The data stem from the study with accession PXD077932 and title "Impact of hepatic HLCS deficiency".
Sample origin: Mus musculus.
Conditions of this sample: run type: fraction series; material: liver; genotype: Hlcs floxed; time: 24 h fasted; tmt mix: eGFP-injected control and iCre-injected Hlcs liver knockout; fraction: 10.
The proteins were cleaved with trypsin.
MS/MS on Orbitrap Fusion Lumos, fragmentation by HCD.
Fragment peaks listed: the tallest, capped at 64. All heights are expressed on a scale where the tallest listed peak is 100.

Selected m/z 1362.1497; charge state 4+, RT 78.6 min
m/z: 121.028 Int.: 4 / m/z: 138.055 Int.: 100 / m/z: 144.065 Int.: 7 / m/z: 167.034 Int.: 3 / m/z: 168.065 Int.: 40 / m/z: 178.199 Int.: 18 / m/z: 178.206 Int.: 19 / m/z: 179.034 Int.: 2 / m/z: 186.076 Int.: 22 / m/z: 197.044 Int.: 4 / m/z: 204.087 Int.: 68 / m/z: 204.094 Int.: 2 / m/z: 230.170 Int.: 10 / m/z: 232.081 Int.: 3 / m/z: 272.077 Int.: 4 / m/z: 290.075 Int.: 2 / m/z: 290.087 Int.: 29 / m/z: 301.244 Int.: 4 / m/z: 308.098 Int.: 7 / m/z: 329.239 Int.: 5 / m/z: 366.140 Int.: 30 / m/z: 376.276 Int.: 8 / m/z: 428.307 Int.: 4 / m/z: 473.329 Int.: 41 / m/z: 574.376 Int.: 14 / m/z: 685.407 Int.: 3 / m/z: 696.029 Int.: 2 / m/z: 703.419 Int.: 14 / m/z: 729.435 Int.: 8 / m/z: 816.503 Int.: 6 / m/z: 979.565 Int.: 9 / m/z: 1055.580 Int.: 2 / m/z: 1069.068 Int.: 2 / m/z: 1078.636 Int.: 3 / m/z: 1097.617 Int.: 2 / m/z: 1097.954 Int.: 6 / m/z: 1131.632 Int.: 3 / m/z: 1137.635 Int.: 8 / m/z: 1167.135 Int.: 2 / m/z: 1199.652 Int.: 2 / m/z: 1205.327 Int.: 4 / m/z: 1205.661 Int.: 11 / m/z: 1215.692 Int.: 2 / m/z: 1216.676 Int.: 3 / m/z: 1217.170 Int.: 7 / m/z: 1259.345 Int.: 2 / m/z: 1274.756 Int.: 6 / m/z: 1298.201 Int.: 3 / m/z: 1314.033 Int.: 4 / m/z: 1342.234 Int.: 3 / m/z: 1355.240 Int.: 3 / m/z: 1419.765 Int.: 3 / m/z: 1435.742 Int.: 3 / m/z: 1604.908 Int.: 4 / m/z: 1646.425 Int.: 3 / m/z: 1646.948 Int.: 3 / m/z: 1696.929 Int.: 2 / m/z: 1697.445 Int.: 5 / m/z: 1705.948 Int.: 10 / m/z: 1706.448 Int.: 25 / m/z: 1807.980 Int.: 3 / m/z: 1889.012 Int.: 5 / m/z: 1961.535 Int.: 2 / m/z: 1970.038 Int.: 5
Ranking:
1. (tmt)-VVSVDISFRPLN(HexNAc4Hex5NeuGc2)ETFPVVYIETPK(tmt) with an M+1 precursor	0.90
Elemental formula: C229[13C]8H377N37[15N]2O104 | Calculated mass: 5443.5620 Da | Backbone bonds with an ion: 11 of 23 | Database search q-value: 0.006 | Source protein: Pregnancy zone protein (Pzp, Q61838) | Order not fixed by the main ion series: S3-D5, I6-F15, P16-V17
Fragment ions:
mz,ion
376.276,y1
473.329,y2
574.376,y3
703.419,y4
816.503,y5
979.565,y6
1078.636,y7
1274.756,y9
329.239,b1
428.307,b2
729.435,b5
685.407,y4-H2O
1131.632,y17-NH3 2+
1215.692,b9-NH3
301.244,a1
138.055,ox HexNAc fragment
144.065,ox HexNAc fragment
168.065,ox HexNAc-2H2O
186.076,ox HexNAc-H2O
204.087,ox HexNAc
290.087,ox NeuGc-H2O
308.098,ox NeuGc
366.140,ox HexHexNAc
1137.635,Y1 3+
1205.327,Y2 3+
1259.345,Y3 3+
1705.948,Y1 2+
230.170,whole tag
1205.661,Y2 3+ isotope
1706.448,Y1 2+ isotope